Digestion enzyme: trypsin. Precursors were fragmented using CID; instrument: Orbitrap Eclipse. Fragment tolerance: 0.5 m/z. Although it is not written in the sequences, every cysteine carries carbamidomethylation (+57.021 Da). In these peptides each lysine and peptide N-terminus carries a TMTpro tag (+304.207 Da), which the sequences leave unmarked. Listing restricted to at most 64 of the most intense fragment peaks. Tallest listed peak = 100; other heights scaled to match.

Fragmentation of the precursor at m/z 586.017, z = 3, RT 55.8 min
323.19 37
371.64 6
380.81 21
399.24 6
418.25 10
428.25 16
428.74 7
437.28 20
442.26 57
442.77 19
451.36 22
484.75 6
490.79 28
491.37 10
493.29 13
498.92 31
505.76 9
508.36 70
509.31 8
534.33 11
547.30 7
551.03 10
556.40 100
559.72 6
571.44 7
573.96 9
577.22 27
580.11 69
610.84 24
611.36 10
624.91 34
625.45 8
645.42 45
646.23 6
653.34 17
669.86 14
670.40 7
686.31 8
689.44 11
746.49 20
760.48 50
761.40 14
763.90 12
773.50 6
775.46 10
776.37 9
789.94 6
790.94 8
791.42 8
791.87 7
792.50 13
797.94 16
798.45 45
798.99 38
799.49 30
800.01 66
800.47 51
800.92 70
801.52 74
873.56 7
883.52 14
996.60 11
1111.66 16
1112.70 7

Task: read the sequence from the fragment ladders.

The uncharged mass of the precursor at m/z 586.017 (3+) is 1755.029 Da.

y series, read from the C-terminus, starting from water plus a proton (19.018):
y1 451.36: +432.34 = K(+304.21)
y2 508.36: +57.00 = G
y3 645.42: +137.06 = H
y4 760.48: +115.06 = D
y5 873.56: +113.08 = L/I
Final y -> MH+: 882.48 = a gap (residues unknown)

b series from the N-terminal end, starting value H+ (1.007):
b1 418.25: +417.24 = L/I with the terminal +304.21
b? 689.44: +271.19 = a gap (could be D + R, in either order)
b? 746.49: +57.05 = G
b? 883.52: +137.03 = H
b? 996.60: +113.08 = L/I
b? 1111.66: +115.06 = D
Difference between MH+ less water and the last b ion: 626.37 = a gap (residues unknown)

Sequence with mass gaps: L[gap 271.19]GHLDHGK. L is written for L/I.

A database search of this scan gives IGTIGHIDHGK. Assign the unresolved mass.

The gap of 271.19 is GTI, calculated 271.153.
Its calculated mass is 1755.029 Da, and the precursor gives 1755.029.

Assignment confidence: almost certain
Fragment matches:
m/z 451.36: y1
m/z 508.36: y2
m/z 645.42: y3
m/z 323.19: y3 2+
m/z 760.48: y4
m/z 380.81: y4 2+
m/z 873.56: y5
m/z 437.28: y5 2+
m/z 505.76: y6 2+
m/z 534.33: y7 2+
m/z 669.86: y10 2+
m/z 418.25: b1
m/z 689.44: b4
m/z 746.49: b5
m/z 883.52: b6
m/z 442.26: b6 2+
m/z 996.60: b7
m/z 498.92: b7 2+
m/z 1111.66: b8
m/z 556.40: b8 2+
m/z 624.91: b9 2+
m/z 653.34: b10 2+
m/z 491.37: y2-NH3
m/z 547.30: b8-H2O 2+
m/z 428.25: y9 3+ or y5-H2O 2+
m/z 580.11: parent-H2O 3+
m/z 509.31: y2 isotope
m/z 646.23: y3 isotope
m/z 761.40: y4 isotope
m/z 1112.70: b8 isotope